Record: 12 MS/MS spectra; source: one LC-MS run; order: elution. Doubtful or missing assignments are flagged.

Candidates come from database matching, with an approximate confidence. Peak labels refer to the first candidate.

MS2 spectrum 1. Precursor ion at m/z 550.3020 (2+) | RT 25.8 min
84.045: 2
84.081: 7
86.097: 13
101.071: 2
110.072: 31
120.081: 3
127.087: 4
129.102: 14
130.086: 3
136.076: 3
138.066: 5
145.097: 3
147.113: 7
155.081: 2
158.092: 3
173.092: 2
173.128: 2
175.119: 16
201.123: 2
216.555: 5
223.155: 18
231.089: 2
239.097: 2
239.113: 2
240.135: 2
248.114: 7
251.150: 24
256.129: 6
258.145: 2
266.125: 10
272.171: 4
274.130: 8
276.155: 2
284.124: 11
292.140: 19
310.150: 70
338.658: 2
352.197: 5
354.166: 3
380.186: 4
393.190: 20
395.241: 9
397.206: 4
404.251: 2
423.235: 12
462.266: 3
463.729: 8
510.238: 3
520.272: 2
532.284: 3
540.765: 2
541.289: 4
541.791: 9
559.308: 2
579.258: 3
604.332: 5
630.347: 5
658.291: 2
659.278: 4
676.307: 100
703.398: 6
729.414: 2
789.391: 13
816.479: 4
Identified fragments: 147.113 (y1), 276.155 (y2), 404.251 (y3), 604.332 (y5), 703.398 (y6), 352.197 (y6++), 816.479 (y7), 155.081 (b1), 284.124 (b2), 397.206 (b3), 129.102 (y1-H2O), 130.086 (y1-NH3), 258.145 (y2-H2O), 380.186 (b3-NH3), 127.087 (a1), 256.129 (a2), 541.791 (precursor-NH3++), 84.045 (immonium E-H2O), 84.081 (immonium K-NH3), 86.097 (immonium L/I), 101.071 (immonium Q)
Suggested sequence: (+26)-QEIVAEKEK (0.75)

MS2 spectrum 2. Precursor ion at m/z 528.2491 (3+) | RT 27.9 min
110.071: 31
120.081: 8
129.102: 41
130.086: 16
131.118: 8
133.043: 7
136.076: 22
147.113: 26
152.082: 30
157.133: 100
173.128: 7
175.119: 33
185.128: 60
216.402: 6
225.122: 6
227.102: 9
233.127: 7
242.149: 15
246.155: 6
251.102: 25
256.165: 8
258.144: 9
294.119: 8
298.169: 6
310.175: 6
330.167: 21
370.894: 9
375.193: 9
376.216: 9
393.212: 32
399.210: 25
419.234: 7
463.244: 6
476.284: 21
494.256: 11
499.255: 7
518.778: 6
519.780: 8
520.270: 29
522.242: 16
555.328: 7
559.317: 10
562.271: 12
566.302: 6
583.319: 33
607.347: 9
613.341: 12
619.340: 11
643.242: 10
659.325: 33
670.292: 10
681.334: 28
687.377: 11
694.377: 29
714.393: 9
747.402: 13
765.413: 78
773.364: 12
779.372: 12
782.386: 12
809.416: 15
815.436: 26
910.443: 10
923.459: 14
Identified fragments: 175.119 (y1), 476.284 (y4), 613.341 (y5), 714.393 (y6), 499.255 (y9++), 294.119 (b2), 643.242 (b5), 298.169 (y5-H2O++), 923.459 (y8-NH3), 152.082 (a1), 522.242 (precursor-H2O+++), 110.071 (immonium H), 136.076 (immonium Y)
Suggested sequence: (ac)-HNYEGPETHTSLR (0.65)

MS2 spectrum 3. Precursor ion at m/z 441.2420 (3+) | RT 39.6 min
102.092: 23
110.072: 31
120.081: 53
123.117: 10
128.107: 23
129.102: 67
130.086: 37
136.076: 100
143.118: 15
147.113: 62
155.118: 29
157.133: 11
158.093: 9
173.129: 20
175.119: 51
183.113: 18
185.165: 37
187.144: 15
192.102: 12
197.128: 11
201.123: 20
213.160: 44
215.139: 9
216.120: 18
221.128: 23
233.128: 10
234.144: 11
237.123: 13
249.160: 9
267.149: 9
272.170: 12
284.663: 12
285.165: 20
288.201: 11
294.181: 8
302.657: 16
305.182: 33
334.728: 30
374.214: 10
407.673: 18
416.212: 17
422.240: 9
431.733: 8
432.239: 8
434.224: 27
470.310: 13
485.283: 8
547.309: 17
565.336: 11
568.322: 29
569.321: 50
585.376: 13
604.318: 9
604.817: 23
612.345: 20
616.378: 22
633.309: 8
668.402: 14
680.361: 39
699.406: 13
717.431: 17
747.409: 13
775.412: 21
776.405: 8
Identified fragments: 147.113 (y1), 305.182 (y3), 434.224 (y4), 547.309 (y5), 604.817 (y10++), 612.345 (b5), 775.412 (b6), 129.102 (y1-H2O), 130.086 (y1-NH3), 416.212 (y4-H2O), 747.409 (a6), 136.076 (immonium Y)
Suggested sequence: LNRLN(deam)YIEGTK (0.60) / LN(deam)RLNYIEGTK (0.35)
These differ only in where the modification sits.

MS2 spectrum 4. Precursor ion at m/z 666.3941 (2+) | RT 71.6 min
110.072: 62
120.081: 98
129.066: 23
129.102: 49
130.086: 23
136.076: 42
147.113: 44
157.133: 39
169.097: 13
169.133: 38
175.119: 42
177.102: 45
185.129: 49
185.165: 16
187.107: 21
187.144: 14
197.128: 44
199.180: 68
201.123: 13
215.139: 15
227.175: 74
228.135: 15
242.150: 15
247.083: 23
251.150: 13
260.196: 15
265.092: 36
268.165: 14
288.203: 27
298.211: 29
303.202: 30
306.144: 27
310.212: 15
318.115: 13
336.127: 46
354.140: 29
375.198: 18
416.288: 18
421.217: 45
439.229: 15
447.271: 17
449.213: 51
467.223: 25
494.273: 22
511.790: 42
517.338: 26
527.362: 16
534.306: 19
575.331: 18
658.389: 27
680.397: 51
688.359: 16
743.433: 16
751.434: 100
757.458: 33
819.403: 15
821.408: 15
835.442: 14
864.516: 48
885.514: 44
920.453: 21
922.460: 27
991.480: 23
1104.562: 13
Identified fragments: 175.119 (y1), 288.203 (y2), 658.389 (y5), 757.458 (y6), 885.514 (y7), 511.790 (y8++), 197.128 (b2), 310.212 (b3), 447.271 (b4), 575.331 (b5), 169.133 (a2), 110.072 (immonium H)
Suggested sequence: (+26)-LGLHQVLQELR (0.85)
Theoretical neutral mass: 1330.7721 Da
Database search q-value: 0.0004

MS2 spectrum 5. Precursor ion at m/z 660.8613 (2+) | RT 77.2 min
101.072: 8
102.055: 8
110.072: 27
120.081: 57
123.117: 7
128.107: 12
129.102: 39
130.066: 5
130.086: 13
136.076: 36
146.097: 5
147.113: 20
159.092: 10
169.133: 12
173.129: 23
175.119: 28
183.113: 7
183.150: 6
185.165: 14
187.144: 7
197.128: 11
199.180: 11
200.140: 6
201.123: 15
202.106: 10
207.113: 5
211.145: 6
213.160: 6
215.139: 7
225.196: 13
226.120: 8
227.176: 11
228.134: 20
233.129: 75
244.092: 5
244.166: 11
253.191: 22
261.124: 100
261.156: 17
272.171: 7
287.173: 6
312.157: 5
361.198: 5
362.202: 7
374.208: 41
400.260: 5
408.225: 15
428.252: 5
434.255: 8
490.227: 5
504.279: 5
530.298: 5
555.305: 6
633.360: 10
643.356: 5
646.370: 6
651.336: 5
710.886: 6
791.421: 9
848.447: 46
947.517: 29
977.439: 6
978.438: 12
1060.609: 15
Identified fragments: 147.113 (y1), 633.360 (y6), 791.421 (y8), 848.447 (y9), 947.517 (y10), 1060.609 (y11), 261.124 (b2), 374.208 (b3), 530.298 (b5), 129.102 (y1-H2O), 130.086 (y1-NH3), 233.129 (a2), 173.129 (int(SL-CO)), 183.113 (int(SL-H2O)), 185.165 (int(LV-CO)), 201.123 (int(SL)), 213.160 (int(LV)), 101.072 (immonium Q), 120.081 (immonium F)
Suggested sequence: (+26)-SFLVGSAAQSLSK (0.80)

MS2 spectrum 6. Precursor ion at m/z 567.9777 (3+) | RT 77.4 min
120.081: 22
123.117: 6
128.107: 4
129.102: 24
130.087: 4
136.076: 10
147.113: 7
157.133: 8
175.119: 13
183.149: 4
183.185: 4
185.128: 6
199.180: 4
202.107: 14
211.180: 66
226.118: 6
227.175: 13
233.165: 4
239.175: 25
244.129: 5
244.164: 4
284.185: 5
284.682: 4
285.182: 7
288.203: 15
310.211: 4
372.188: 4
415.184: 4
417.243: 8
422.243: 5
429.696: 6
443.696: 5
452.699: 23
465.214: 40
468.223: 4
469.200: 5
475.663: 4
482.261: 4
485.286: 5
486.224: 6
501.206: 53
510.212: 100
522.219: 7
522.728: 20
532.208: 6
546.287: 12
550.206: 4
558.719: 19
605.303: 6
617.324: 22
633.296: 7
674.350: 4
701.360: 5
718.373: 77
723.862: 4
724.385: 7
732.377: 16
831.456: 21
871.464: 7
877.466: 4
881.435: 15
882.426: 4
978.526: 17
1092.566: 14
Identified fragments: 175.119 (y1), 288.203 (y2), 417.243 (y3), 546.287 (y4), 617.324 (y5), 718.373 (y6), 831.456 (y7), 978.526 (y8), 1092.566 (y9), 732.377 (y13++), 239.175 (b2), 310.211 (b3), 482.261 (b5), 871.464 (b8), 723.862 (y13-NH3++), 211.180 (a2), 157.133 (int(LA-CO)), 185.128 (int(LA)), 244.129 (int(DK)), 372.188 (int(AGDK)), 120.081 (immonium F)
Suggested sequence: (+26)-VLAGDKNFITAEELR (0.85)
Theoretical neutral mass: 1700.9097 Da
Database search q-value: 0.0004

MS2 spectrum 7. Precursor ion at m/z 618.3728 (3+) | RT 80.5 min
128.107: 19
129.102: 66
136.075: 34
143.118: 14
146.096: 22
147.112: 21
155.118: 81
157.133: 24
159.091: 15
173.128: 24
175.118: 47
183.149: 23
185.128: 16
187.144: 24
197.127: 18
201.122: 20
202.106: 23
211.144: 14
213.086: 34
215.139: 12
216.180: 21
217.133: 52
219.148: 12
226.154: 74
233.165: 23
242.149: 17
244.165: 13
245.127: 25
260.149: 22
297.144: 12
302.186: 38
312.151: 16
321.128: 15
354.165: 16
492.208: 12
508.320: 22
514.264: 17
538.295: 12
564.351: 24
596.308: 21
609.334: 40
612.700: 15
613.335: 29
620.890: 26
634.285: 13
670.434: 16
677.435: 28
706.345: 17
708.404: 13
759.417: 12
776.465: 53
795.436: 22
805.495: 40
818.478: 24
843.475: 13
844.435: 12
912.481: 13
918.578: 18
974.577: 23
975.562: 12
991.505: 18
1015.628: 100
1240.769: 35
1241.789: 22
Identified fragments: 175.118 (y1), 564.351 (y4), 677.435 (y5), 805.495 (y6), 918.578 (y7), 1015.628 (y8), 508.320 (y8++), 1240.769 (y10), 620.890 (y10++), 670.434 (y11++), 776.465 (y13++), 155.118 (b1), 302.186 (b2), 514.264 (b4), 613.335 (b5), 596.308 (b5-NH3), 612.700 (precursor-NH3+++), 136.075 (immonium Y)
Suggested sequence: (+26)-KFPDVPKPLQILYIR (0.80)

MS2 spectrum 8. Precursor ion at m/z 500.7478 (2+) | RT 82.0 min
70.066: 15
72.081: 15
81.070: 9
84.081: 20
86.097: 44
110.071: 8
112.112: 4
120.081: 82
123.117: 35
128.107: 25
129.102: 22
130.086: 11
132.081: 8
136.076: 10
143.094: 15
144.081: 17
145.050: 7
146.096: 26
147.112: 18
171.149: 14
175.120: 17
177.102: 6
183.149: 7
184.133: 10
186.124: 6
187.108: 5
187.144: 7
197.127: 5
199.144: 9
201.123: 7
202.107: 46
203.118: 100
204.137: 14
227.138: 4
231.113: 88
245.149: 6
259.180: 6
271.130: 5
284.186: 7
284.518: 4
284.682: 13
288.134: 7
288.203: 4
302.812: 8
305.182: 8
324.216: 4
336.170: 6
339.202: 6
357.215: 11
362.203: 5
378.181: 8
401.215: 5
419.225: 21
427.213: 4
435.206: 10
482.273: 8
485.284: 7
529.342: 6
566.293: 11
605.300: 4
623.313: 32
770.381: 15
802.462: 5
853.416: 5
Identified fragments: -
Suggested sequence: unknown

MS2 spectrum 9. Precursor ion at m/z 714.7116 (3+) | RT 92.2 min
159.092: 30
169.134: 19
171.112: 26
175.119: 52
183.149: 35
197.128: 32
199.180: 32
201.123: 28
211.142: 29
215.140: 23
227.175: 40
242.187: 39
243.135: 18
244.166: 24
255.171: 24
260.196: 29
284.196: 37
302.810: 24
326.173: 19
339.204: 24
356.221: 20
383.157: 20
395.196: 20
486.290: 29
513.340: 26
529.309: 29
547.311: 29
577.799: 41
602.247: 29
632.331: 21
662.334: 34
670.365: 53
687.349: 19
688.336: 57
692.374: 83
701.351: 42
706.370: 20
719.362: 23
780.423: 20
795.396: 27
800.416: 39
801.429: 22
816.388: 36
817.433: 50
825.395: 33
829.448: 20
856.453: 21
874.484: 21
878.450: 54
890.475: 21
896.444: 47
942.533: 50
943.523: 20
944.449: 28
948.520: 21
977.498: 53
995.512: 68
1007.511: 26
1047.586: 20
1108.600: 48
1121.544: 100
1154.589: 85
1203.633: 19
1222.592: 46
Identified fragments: 175.119 (y1), 688.336 (y6), 816.388 (y7), 944.449 (y8), 1154.589 (y10), 577.799 (y10++), 255.171 (b2), 356.221 (b3), 632.331 (b5), 719.362 (b6), 701.351 (b6-H2O), 800.416 (b7-H2O), 227.175 (a2), 339.204 (int(PLQ))
Suggested sequence: (ac)-LVTFESVAVPLQQGAEQQR (0.85)
Theoretical neutral mass: 2141.1117 Da
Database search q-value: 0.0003

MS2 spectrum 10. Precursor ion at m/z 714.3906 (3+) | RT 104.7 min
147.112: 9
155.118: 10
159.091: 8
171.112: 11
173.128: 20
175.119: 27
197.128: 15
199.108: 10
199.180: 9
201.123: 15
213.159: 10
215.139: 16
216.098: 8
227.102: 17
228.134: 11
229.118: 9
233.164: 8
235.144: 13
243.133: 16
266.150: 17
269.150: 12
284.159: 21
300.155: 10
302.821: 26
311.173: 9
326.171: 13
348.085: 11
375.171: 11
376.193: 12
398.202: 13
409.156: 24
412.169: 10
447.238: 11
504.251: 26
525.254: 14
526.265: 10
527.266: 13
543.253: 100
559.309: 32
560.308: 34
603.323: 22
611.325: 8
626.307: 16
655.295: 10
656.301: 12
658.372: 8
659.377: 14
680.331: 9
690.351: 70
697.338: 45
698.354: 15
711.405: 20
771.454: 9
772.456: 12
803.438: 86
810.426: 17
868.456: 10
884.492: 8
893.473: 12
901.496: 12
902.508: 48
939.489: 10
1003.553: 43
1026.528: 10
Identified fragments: 175.119 (y1), 376.193 (y3), 504.251 (y4), 603.323 (y5), 690.351 (y6), 803.438 (y7), 902.508 (y8), 1003.553 (y9), 284.159 (b2), 398.202 (b3), 626.307 (b5), 810.426 (b7), 884.492 (y8-H2O), 266.150 (b2-H2O), 680.331 (b6-NH3), 893.473 (b8-H2O), 300.155 (int(LDA))
Suggested sequence: (ac)-LQNLDALTNLTVLSVQSNR (0.85)
Theoretical neutral mass: 2140.1488 Da
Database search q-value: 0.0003

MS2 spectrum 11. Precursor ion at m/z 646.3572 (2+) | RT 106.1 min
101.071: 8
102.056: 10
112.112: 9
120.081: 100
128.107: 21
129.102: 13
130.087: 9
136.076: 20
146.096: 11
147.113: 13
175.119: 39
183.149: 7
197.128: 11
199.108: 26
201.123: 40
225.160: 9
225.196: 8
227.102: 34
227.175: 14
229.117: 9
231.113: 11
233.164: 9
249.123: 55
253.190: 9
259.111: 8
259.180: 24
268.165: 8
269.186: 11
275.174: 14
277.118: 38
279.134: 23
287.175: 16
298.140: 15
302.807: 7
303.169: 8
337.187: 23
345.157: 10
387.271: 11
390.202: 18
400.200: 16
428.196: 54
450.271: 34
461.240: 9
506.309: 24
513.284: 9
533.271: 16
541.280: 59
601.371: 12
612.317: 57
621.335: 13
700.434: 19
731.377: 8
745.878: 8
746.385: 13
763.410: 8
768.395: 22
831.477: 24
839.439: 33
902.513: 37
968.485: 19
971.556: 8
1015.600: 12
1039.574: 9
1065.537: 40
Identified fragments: 175.119 (y1), 387.271 (y3), 601.371 (y5), 700.434 (y6), 831.477 (y7), 902.513 (y8), 1015.600 (y9), 277.118 (b2), 390.202 (b3), 461.240 (b4), 259.111 (b2-H2O), 102.056 (a1), 249.123 (a2), 120.081 (immonium F)
Suggested sequence: (ac)-SFLAMVVDIVR (0.80)

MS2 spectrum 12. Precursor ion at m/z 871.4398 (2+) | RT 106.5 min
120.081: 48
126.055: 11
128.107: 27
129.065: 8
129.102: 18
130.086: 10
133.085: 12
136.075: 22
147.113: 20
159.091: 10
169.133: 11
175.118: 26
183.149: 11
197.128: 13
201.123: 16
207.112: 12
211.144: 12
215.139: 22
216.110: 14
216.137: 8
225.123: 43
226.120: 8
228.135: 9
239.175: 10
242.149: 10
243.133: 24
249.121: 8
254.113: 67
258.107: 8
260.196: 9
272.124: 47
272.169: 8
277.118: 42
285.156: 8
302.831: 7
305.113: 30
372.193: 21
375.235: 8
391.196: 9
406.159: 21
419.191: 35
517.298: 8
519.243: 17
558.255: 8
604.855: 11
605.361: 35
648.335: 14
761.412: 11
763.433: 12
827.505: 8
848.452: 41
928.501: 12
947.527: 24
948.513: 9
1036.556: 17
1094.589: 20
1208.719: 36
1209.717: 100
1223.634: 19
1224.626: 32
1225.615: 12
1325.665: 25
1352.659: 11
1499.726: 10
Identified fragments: 147.113 (y1), 260.196 (y2), 517.298 (y4), 648.335 (y5), 761.412 (y6), 848.452 (y7), 947.527 (y8), 1094.589 (y9), 1223.634 (y10), 1352.659 (y11), 1499.726 (y12), 243.133 (b2), 519.243 (b4), 129.102 (y1-H2O), 130.086 (y1-NH3), 225.123 (b2-H2O), 372.193 (b3-H2O), 128.107 (a1), 215.139 (a2), 406.159 (int(FEE)), 120.081 (immonium F)
Suggested sequence: (ac)-ISFEEFVSLMQELK (0.85)
Theoretical neutral mass: 1740.8644 Da
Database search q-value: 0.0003

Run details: Species sampled: Mus musculus. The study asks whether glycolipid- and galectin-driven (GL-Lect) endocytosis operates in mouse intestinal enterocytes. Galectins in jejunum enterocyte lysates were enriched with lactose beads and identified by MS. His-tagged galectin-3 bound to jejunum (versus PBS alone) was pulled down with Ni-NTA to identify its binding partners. Cleaved with trypsin. Precursor fragmentation: HCD.